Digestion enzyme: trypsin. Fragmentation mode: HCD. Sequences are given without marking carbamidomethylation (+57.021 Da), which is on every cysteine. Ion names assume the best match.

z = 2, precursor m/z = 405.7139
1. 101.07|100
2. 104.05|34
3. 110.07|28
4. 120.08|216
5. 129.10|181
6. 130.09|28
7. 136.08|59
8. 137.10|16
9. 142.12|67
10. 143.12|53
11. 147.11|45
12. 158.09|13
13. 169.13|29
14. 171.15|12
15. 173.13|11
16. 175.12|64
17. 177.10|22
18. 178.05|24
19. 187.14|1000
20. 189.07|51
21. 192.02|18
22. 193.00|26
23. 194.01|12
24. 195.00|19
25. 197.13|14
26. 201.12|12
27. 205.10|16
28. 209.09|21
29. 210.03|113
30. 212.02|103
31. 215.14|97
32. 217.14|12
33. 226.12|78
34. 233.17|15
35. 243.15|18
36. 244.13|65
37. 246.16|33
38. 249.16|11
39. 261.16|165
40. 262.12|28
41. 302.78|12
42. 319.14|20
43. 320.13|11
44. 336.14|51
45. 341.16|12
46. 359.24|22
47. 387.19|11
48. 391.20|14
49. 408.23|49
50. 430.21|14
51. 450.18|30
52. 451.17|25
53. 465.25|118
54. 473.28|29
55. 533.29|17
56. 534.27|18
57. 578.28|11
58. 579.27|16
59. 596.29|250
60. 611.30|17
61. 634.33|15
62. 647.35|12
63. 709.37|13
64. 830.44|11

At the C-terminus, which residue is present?
Lysine (K)

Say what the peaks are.
M immonium (104.05), F immonium (120.08), y1-H2O (129.10), y1-NH3 (130.09), y1 (147.11), internal GF-CO (177.10), a2 (187.14), internal MG (189.07), b2-H2O (197.13), internal GF (205.10), b2 (215.14), y2-H2O (243.15), y2-NH3 (244.13), y2 (261.16), internal FN (262.12), internal GFN (319.14), internal MGF (336.14), y3-NH3 (391.20), y3 (408.23), internal MGFN (450.18), y4 (465.25), y5-NH3 (579.27), y5 (596.29), y6 (709.37)

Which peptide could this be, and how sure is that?
TIMGFNK (0.99)